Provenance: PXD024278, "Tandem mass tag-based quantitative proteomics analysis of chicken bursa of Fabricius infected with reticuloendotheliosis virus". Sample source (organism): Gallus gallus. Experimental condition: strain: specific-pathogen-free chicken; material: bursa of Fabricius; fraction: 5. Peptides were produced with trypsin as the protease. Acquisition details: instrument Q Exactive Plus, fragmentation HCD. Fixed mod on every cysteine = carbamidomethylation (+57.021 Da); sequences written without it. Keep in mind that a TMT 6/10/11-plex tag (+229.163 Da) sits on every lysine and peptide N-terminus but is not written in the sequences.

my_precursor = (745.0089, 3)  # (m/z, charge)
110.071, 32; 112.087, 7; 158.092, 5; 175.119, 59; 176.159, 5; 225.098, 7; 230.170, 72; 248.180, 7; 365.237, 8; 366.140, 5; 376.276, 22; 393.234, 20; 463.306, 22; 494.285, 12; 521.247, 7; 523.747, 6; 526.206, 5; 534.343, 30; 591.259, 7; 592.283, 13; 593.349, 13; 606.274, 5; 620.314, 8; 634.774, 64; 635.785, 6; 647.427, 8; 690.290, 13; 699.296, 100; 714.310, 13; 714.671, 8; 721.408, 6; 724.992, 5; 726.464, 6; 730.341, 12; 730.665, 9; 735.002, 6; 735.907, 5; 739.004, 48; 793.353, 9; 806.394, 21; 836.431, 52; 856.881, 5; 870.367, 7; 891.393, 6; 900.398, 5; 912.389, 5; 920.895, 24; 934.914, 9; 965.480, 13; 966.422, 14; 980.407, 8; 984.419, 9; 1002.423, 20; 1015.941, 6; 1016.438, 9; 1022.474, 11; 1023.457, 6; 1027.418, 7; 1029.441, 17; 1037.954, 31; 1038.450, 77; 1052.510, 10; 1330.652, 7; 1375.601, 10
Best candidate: unassigned